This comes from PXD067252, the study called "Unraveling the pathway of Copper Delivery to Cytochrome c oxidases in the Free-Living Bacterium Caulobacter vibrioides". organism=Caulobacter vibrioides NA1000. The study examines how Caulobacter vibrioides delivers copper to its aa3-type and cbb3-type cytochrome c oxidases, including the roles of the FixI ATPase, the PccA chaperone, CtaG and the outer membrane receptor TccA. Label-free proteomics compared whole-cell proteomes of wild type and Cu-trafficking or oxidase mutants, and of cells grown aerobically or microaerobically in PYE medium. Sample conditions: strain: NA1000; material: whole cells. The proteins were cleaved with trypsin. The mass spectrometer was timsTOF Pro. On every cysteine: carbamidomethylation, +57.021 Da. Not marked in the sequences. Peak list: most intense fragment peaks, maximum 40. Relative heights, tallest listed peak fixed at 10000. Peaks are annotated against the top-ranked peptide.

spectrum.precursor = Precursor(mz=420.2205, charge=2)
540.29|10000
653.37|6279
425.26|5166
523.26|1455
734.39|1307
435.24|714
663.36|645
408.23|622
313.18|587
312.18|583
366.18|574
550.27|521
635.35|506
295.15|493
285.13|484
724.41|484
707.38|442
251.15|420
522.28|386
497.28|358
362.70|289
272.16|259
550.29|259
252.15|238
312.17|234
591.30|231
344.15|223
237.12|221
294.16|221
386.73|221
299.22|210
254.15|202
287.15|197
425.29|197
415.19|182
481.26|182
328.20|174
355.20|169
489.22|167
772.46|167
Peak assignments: {"312.18": "y2", "425.26": "y3", "540.29": "y4", "653.37": "y5", "724.41": "y6", "362.70": "y6++", "415.19": "b4", "295.15": "y2-NH3", "408.23": "y3-NH3", "522.28": "y4-H2O", "523.26": "y4-NH3", "635.35": "y5-H2O", "707.38": "y6-NH3", "272.16": "a3", "251.15": "int LH", "366.18": "int DLH"}
Shortlist: {"DALDLHR": "confident, 99%"}
Intensity explained: 78%
Cleavages seen: 5 of 6
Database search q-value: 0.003
Source protein: Phenylalanine-4-hydroxylase (phhA, Q9A7V7)
Taxon: Caulobacter vibrioides
Cleavage: one end was not made by the enzyme
Order taken from the database: H6-R7